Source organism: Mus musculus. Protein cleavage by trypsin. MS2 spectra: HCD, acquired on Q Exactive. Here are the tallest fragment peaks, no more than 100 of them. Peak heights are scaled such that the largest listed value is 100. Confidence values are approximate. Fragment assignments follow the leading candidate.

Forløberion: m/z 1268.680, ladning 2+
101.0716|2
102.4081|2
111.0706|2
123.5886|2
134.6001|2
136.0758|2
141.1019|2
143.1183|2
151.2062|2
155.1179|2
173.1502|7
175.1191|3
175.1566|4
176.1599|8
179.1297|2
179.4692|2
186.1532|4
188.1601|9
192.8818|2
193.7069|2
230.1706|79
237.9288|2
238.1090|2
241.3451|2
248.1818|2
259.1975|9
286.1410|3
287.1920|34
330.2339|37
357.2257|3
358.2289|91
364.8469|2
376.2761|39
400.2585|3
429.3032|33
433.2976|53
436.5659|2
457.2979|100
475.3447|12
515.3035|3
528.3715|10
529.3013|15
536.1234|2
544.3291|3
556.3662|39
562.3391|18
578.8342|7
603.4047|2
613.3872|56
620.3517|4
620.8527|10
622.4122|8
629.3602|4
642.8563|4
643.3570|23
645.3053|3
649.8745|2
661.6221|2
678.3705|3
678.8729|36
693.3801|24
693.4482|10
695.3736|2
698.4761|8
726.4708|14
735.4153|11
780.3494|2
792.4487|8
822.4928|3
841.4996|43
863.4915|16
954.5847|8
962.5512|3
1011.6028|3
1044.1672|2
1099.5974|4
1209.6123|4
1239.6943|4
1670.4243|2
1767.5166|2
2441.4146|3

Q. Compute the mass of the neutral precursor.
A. 2535.345 Da, from (m/z − 1.00728) × 2.

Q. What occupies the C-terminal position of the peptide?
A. Lysine, K.

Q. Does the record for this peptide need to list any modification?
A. Yes. Modification(s): a TMT 6/10/11-plex tag on the N-terminus, carbamidomethylation on C14 and a TMT 6/10/11-plex tag on K21.

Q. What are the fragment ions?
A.
ion	m/z
y1+ +K(tmt)	376.2761
y2+ +G	433.2976
y3+ +E	562.3391
y4+ +M	693.3801
y5+ +V	792.4487
y6+ +A	863.4915
y7+ +V	962.5512
y9+ +SC(cam)	1209.6123
b1+ +(tmt)-G	287.1920
b2+ +A	358.2289
b3+ +V	457.2979
b4+ +V	556.3662
b5+ +G	613.3872
b6+ +I	726.4708
b7+ +D	841.4996
b8+ +L	954.5847
b9+ +G	1011.6028
y3-H2O+	544.3291
a1+	259.1975
a2+	330.2339
a3+	429.3032
a4+	528.3715
a6+	698.4761
GID internal	286.1410
tag ion	230.1706

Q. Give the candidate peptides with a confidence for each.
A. (tmt)-GAVVGIDLGTTNSC(cam)VAVMEGK(tmt) (0.99)

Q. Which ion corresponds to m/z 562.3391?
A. The peak at m/z 562.3391 is y3+: the last 3 residues (EGK), charge 1+.

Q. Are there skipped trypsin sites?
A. No missed cleavages.

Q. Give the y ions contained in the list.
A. y1, y2, y3, y4, y5, y6, y7 and y9.

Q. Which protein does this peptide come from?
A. Stress-70 protein, mitochondrial (Hspa9, P38647), residues 53 to 73.